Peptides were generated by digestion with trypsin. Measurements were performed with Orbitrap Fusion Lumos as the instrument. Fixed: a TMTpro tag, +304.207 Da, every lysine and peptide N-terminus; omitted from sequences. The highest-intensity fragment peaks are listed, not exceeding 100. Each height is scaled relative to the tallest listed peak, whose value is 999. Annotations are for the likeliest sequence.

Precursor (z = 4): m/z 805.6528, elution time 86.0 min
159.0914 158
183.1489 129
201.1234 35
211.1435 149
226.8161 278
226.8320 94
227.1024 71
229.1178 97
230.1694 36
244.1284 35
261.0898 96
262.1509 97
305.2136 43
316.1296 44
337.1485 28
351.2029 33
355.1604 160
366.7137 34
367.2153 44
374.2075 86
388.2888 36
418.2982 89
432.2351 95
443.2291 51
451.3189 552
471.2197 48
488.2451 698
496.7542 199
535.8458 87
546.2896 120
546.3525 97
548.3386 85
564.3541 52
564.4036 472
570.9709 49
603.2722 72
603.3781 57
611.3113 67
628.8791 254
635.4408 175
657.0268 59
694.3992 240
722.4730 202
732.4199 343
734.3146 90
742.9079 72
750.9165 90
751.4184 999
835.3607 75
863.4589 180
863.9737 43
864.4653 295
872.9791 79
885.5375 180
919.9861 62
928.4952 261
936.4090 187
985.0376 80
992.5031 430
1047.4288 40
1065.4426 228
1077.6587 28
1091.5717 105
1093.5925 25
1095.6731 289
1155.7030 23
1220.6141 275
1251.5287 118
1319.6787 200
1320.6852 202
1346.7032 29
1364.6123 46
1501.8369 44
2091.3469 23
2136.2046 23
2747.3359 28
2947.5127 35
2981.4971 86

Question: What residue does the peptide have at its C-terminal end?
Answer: R (arginine).

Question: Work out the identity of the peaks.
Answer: 262.1509 is y2+, 488.2451 is y4+, 603.2722 is y5+, 734.3146 is y6+, 835.3607 is y7+, 936.4090 is y8+, 1065.4426 is y9+, 1251.5287 is y10+, 1364.6123 is y11+, 535.8458 is b4++, 564.3541 is b5++, 628.8791 is b6++, 694.3992 is b7++, 1501.8369 is b8+, 751.4184 is b8++, 864.4653 is b10++, 928.4952 is b11++, 985.0376 is b12++, 471.2197 is y4-NH3+, 742.9079 is b8-NH3++, 919.9861 is b11-NH3++, 337.1485 is int PEQ-H2O, 355.1604 is int PEQ, 159.0914 is imm W, 305.2136 is whole tag

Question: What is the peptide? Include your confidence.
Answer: YKGLGEMNPEQLWETTMDPESR, 0.99
Apparently also in the isolation window: LQGEMEVEVPIYSAIK (3+), giving 451.3189 is y1+, 546.3525 is b2+, 564.4036 is y2+, 603.3781 is b3+, 635.4408 is y3+, 722.4730 is y4+, 732.4199 is b4+, 863.4589 is b5+, 885.5375 is y5+, 992.5031 is b6+, 1091.5717 is b7+, 1095.6731 is y7+, 1220.6141 is b8+, 1319.6787 is b9+